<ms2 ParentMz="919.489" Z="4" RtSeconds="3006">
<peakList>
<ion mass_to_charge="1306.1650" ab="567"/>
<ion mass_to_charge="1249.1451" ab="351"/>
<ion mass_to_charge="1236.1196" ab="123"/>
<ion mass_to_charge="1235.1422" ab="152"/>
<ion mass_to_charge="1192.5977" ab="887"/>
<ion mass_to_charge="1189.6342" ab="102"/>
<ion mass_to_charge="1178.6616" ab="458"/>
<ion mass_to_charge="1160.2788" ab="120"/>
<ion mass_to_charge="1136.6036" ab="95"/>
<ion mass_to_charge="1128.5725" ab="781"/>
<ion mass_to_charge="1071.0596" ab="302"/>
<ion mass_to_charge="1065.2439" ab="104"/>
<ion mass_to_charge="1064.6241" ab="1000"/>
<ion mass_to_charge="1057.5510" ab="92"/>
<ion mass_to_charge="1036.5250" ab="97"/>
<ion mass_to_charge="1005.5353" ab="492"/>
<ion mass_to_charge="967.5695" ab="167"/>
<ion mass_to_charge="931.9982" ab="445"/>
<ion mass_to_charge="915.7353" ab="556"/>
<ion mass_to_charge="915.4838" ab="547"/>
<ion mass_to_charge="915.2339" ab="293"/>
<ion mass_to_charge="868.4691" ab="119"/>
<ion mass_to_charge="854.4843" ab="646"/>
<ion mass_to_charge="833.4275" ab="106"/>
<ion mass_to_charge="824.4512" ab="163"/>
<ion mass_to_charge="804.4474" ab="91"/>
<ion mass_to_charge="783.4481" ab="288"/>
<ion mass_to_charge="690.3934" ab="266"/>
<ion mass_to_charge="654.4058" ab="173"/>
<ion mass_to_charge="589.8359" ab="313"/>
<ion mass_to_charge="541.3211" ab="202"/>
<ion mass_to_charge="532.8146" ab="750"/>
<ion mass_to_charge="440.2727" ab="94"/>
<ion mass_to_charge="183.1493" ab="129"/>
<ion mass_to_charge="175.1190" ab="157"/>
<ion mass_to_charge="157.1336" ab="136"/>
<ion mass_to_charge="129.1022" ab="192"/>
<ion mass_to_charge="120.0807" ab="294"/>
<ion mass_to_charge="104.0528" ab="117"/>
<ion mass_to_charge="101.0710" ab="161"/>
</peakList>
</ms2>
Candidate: ALSAVVRDFFGRSQLSQFMDQINPLAELTHKR
Assignment confidence: highly likely
Modified residues: none; Elemental formula: C163H260N48O47S; Bonds covered: 15 of 31; Protein: DNA-directed RNA polymerase subunit beta (rpoB, B2UQY2); Location: 431-462; Protein's organism: Akkermansia muciniphila; Neutral mass: 3673.927 Da
Fragment assignments:
* 101.0710 = Imm-Q
* 104.0528 = Imm-M
* 120.0807 = Imm-F
* 157.1336 = a2
* 175.1190 = y1
* 440.2727 = y3
* 532.8146 = y9++
* 541.3211 = y4
* 589.8359 = y10++
* 654.4058 = y5
* 783.4481 = y6
* 824.4512 = b15++
* 854.4843 = y7
* 915.2339 = prec-NH3++++
* 915.4838 = prec-NH3++++ iso1
* 915.7353 = prec-NH3++++ iso2
* 931.9982 = b17++
* 967.5695 = y8
* 1005.5353 = b18++
* 1064.6241 = y9
* 1071.0596 = b19++
* 1128.5725 = b20++
* 1178.6616 = y10
* 1192.5977 = b21++
* 1249.1451 = b22++
* 1306.1650 = b23++

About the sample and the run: Biological source: Akkermansia muciniphila ATCC BAA-835. Recorded for this sample: strain: MucT (ATCC BAA-835); material: cells; medium: basal medium; treatment: vehicle control; time: 12 h. The protease used was trypsin. Acquisition details: instrument Orbitrap Exploris 480, fragmentation HCD.